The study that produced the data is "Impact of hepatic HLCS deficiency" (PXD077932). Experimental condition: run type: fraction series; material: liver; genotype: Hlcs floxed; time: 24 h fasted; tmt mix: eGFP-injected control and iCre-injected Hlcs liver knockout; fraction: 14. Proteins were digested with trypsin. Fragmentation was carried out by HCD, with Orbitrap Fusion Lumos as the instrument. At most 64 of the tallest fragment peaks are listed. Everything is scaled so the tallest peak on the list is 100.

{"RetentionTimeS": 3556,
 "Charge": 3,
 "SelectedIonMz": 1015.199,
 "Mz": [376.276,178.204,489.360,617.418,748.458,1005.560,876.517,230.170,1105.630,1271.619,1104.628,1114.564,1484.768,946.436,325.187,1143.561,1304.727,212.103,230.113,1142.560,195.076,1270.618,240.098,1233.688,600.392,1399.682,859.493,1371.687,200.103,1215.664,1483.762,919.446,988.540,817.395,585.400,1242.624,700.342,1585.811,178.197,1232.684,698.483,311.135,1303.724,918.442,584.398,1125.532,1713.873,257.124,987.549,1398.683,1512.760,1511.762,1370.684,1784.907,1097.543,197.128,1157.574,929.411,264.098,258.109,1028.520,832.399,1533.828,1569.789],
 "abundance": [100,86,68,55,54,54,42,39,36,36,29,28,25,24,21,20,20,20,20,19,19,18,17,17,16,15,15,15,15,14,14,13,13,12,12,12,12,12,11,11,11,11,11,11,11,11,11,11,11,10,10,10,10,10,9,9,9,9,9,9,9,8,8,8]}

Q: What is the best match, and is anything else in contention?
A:
- NPSTNFREPVQQLTQAQVEQMQLK[+229.1629] (confidence 99%)

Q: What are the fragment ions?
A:
| m/z | ion |
|---|---|
| 376.276 | y1 |
| 489.360 | y2 |
| 617.418 | y3 |
| 748.458 | y4 |
| 876.517 | y5 |
| 1005.560 | y6 |
| 1104.628 | y7 |
| 1232.684 | y8 |
| 1303.724 | y9 |
| 212.103 | b2 |
| 817.395 | b7 |
| 946.436 | b8 |
| 1142.560 | b10 |
| 1270.618 | b11 |
| 1398.683 | b12 |
| 1511.762 | b13 |
| 600.392 | y3-NH3 |
| 859.493 | y5-NH3 |
| 987.549 | y6-H2O |
| 988.540 | y6-NH3 |
| 1215.664 | y8-NH3 |
| 195.076 | b2-NH3 |
| 929.411 | b8-NH3 |
| 1125.532 | b10-NH3 |
| 918.442 | a8 |
| 1114.564 | a10 |
| 1242.624 | a11 |
| 1370.684 | a12 |
| 1483.762 | a13 |
| 197.128 | internal PV |
| 200.103 | internal QA |
| 230.113 | internal TQ |
| 240.098 | internal EQ-H2O |
| 257.124 | internal QQ |
| 258.109 | internal EQ |
| 325.187 | internal PVQ |
| 230.170 | intact tag |
| 1105.630 | y7 iso1 |
| 1143.561 | b10 iso1 |
| 1233.688 | y8 iso1 |
| 1371.687 | a12 iso1 |
| 1399.682 | b12 iso1 |
| 1512.760 | b13 iso1 |

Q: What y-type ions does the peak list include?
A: y1, y2, y3, y4, y5, y6, y7, y8 and y9.

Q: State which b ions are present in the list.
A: b2, b7, b8, b10, b11, b12 and b13.